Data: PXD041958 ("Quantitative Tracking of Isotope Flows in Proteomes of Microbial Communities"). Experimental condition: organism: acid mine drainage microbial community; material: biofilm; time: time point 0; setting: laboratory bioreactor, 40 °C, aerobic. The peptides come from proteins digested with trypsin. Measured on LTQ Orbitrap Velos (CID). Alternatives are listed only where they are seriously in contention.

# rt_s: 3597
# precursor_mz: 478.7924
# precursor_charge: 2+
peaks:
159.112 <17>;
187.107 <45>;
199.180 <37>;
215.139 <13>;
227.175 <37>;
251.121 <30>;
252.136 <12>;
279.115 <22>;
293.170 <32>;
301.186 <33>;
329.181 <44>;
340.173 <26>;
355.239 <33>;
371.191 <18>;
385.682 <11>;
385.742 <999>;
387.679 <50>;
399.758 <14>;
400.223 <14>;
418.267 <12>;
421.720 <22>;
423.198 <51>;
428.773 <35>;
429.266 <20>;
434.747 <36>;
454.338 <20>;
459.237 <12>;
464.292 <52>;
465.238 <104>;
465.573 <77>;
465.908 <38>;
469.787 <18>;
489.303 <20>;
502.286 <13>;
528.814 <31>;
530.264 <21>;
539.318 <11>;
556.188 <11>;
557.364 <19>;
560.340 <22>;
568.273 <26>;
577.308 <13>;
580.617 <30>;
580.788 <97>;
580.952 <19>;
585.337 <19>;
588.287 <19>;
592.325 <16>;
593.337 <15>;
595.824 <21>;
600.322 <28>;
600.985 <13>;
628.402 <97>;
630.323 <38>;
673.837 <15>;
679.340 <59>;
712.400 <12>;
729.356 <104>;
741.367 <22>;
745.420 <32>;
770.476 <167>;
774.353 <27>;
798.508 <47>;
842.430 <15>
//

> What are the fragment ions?
418.267 → y4
489.303 → y5 +A
560.340 → y6 +A
770.476 → y8 +PI
385.742 → y8++
187.107 → b2 +VS
539.318 → b6
159.112 → a2
469.787 → precursor-H2O++

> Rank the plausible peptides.
1. VSPIAAALSK: 98%

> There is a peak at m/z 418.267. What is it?
m/z 418.267 represents y4, namely the last 4 residues (ALSK), charge 1+.

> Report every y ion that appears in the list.
y4, y5, y6 and y8.

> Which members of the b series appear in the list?
b2 and b6.

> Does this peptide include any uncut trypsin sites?
None were missed.